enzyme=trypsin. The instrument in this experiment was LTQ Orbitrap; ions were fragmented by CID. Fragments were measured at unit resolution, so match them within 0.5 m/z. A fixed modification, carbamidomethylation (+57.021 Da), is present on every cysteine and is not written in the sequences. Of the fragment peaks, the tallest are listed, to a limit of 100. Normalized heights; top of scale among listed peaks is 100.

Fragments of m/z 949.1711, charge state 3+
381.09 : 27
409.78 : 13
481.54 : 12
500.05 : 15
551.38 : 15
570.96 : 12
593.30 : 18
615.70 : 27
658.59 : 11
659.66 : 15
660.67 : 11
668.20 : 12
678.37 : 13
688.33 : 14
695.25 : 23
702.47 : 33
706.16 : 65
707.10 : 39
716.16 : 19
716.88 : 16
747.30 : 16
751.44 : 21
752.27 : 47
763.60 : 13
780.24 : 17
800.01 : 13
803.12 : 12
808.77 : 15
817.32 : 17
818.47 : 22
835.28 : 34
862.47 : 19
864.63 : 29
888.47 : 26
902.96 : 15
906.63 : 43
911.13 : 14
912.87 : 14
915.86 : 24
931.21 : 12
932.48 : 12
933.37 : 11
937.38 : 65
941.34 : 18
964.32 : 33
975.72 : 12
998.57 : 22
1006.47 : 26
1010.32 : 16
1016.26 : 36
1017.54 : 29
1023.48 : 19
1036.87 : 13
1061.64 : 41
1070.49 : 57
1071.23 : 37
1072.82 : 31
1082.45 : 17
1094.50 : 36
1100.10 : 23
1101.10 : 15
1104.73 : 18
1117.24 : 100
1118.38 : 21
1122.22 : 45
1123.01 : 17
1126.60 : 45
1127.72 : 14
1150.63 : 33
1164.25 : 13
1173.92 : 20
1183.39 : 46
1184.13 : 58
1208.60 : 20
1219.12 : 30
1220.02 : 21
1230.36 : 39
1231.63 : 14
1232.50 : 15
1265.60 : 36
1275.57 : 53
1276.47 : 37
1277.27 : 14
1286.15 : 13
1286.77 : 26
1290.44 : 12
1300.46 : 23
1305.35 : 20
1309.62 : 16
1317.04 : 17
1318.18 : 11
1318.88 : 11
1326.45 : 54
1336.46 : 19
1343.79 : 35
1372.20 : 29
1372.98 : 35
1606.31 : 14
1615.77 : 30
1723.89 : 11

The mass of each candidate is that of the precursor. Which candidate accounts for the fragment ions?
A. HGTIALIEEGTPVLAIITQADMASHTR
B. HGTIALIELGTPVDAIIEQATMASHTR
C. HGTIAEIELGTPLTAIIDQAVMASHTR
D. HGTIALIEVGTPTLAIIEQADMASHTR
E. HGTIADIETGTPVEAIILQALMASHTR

A, which is HGTIALIEEGTPVLAIITQADMASHTR. In terms of matched b and y ions, the counts are 39 for A, 18 for B, 20 for C, 22 for D and 17 for E.

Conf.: firm, 99%
Annotated peaks: 500.05 -> y4; 570.96 -> y5 +A; 1016.26 -> y9; 1117.24 -> y10 +T; 1230.36 -> y11 +I; 615.70 -> y11^2; 1343.79 -> y12 +I; 1723.89 -> y16; 862.47 -> y16^2; 912.87 -> y17^2 +T; 941.34 -> y18^2 +G; 1070.49 -> y20^2 +EE; 1126.60 -> y21^2 +I; 1183.39 -> y22^2 +L; 1219.12 -> y23^2 +A; 1275.57 -> y24^2 +I; 593.30 -> b6; 706.16 -> b7 +I; 835.28 -> b8 +E; 964.32 -> b9 +E; 1122.22 -> b11 +GT; 659.66 -> b13^2 +PV; 716.16 -> b14^2 +L; 752.27 -> b15^2 +A; 1615.77 -> b16 +I; 808.77 -> b16^2; 915.86 -> b18^2 +IT; 1072.82 -> b21^2 +QAD; 1336.46 -> b26^2; 688.33 -> b7-H2O; 381.09 -> a4; 817.32 -> y7 or b8-H2O; 707.10 -> b7 M+1; 1118.38 -> y10 M+1